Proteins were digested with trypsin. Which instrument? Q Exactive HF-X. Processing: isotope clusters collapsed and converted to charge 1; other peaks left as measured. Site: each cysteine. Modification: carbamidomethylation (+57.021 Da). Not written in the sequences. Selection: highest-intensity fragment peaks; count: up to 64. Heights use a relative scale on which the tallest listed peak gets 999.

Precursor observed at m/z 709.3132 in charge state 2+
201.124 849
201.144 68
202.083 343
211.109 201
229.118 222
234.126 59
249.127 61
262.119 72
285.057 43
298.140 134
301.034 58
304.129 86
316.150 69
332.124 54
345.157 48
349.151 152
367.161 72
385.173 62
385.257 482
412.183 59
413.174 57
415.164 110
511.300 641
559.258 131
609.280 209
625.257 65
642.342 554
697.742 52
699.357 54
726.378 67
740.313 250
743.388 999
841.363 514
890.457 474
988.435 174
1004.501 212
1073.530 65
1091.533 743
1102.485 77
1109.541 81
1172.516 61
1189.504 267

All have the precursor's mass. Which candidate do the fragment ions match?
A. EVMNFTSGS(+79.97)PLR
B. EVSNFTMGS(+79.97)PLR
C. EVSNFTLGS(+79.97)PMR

Choose B, EVSNFTMGS(+79.97)PLR.

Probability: 0.99
Matched peaks: y3 385.257, y5 609.280, y6 740.313, y7 841.363, y8 988.435, y9 1102.485, y10 1189.504, b2 229.118, b3 316.150, y5-H3PO4 511.300, y6-H3PO4 642.342, y7-H3PO4 743.388, y8-H3PO4 890.457, y9-H3PO4 1004.501, y10-H3PO4 1091.533, b2-H2O 211.109, b3-H2O 298.140, b4-H2O 412.183, b4-NH3 413.174, b5-H2O 559.258, a2 201.124, internal SN 202.083, internal NF-CO 234.126, internal NF 262.119, internal SNF 349.151